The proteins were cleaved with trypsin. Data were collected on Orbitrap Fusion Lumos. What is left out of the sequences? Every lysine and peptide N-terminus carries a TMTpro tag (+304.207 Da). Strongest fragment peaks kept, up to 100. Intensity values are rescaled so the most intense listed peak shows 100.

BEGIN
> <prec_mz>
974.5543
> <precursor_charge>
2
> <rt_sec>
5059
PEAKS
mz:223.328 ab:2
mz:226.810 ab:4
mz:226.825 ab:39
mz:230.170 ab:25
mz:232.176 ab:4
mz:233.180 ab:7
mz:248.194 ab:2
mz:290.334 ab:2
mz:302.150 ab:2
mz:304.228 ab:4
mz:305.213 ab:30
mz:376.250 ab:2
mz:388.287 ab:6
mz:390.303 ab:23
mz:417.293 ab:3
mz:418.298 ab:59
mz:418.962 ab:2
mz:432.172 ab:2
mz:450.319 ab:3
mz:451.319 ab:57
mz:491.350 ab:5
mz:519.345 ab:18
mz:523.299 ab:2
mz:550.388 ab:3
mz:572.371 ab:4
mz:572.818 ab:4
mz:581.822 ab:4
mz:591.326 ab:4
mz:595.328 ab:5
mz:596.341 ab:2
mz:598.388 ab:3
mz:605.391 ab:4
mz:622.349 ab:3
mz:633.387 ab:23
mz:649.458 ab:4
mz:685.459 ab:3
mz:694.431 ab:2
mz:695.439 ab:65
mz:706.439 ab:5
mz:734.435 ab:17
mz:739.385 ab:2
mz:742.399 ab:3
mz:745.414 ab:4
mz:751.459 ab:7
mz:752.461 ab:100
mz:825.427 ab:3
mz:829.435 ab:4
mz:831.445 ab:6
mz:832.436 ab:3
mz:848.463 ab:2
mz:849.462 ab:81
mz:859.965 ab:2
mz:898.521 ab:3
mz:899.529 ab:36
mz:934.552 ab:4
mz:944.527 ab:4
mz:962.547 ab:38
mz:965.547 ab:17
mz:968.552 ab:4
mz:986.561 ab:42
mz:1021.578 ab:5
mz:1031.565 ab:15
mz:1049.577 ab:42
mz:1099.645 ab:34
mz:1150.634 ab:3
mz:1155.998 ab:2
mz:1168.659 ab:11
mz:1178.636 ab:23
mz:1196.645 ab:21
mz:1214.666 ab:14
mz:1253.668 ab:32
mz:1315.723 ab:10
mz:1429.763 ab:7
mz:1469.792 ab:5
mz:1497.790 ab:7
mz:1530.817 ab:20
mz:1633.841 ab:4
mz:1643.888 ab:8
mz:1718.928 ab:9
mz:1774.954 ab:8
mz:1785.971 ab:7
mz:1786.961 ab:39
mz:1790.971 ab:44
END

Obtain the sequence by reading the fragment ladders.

The uncharged mass of the precursor at m/z 974.5543 (2+) is 1947.094 Da.

With water plus a proton (19.018) as the starting point, the y ladder from the C-terminus reads:
y1 451.319: +432.301 = K(+304.21)
y2 598.388: +147.069 = F
y3 695.439: +97.051 = P
y4 752.461: +57.022 = G
y5 899.529: +147.068 = F
y6 986.561: +87.032 = S
y7 1099.645: +113.084 = L/I
y8 1214.666: +115.021 = D
y9 1315.723: +101.057 = T
y10 1429.763: +114.040 = N
y11 1530.817: +101.054 = T
MH+ exceeds the last y ion by 417.28, corresponding to L/I with the terminal +304.21

Beginning at a proton (1.007), read the b ions from the N-terminus:
b1 418.298: +417.291 = L/I with the terminal +304.21
b2 519.345: +101.047 = T
b3 633.387: +114.042 = N
b4 734.435: +101.048 = T
b5 849.462: +115.027 = D
b6 962.547: +113.085 = L/I
b7 1049.577: +87.030 = S
b8 1196.645: +147.068 = F
b9 1253.668: +57.023 = G
b11 1497.790: +244.122 = tentatively F + P, or L/I + M, order unknown
Final b -> MH+ less water: 432.30 = K(+304.21)

Answer: the peptide is LTNTDLSFGPFK, with calculated mass 1947.096 Da. The ladders do not distinguish L from I.

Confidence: 0.99
Fragment annotation: int FGP (302.15) | intact tag (305.21) | a1 (390.30) | b1 (418.30) | int TNTD (432.17) | y1 (451.32) | a2 (491.35) | b2 (519.35) | y2 (598.39) | a3 (605.39) | b3 (633.39) | y3 (695.44) | a4 (706.44) | b4 (734.44) | y4 (752.46) | b5-H2O (831.45) | b5-NH3 (832.44) | b5 (849.46) | y5 (899.53) | a6 (934.55) | b6-H2O (944.53) | b6 (962.55) | prec-H2O++ (965.55) | y6-H2O (968.55) | y6 (986.56) | a7 (1021.58) | b7-H2O (1031.57) | b7 (1049.58) | y7 (1099.65) | a8 (1168.66) | b8-H2O (1178.64) | b8 (1196.65) | y8 (1214.67) | b9 (1253.67) | y9 (1315.72) | y10 (1429.76) | a11 (1469.79) | b11 (1497.79) | y11 (1530.82)